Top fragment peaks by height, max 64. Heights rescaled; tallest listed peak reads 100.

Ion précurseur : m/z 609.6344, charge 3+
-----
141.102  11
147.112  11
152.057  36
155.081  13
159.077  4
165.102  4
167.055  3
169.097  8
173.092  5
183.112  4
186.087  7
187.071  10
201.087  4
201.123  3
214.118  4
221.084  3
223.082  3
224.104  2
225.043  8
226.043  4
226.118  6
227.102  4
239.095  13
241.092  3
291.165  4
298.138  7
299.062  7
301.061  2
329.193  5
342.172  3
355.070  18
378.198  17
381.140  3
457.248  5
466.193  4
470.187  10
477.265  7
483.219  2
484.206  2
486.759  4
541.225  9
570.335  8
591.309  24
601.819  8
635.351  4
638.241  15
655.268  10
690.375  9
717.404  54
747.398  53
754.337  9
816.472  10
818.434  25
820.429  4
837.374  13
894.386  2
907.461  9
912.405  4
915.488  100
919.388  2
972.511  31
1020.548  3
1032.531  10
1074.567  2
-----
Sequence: N(deam)GPEAANVTGPAGVNVSGSK, probability 95%
Elemental formula: C75H123N23O30 | Calculated monoisotopic mass: 1825.8806 Da | Precursor mass error: +0.4 ppm | Protein match: CSD domain-containing protein (cey-3, P91398) | Protein positions: 124-143 | Protein's organism: Caenorhabditis elegans | Neutral mass: 1825.881 Da | Stretches of unproven order: N1-A5, G18-S19
Explained peaks:
- 141.10: int(PA-CO)
- 147.11: y1
- 155.08: int(GP)
- 159.08: int(TG)
- 169.10: int(PA)
- 173.09: int(EA-CO)
- 183.11: int(VT-H2O)
- 186.09: int(AN)
- 201.09: int(EA)
- 201.12: int(VT)
- 214.12: int(NV)
- 226.12: int(GPA)
- 227.10: int(PE)
- 291.17: y3
- 298.14: int(PEA)
- 378.20: y4
- 381.14: b4-H2O
- 470.19: b5
- 477.27: y5
- 483.22: int(PEAAN)
- 486.76: y11++
- 541.23: b6
- 591.31: y6
- 638.24: b7-NH3
- 655.27: b7
- 690.38: y7
- 747.40: y8
- 754.34: b8
- 818.43: y9
- 837.37: b9-H2O
- 894.39: b10-H2O
- 912.41: b10
- 915.49: y10
- 972.51: y11

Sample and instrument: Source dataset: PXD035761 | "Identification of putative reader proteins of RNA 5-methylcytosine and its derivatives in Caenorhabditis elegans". The biological material was derived from Caenorhabditis elegans. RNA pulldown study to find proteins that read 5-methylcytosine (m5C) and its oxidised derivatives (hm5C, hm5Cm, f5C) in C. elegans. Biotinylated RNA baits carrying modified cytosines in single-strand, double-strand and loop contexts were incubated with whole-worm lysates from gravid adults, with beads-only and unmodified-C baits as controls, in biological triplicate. Conditions of this sample: material: whole worm lysate, RNA bait pulldown; time: gravid adult; medium: NGM plates with E. coli HB101. The peptides result from digestion with trypsin. The instrument in this experiment was Q Exactive. Fragments with a clear isotope pattern were recalculated as singly charged ions.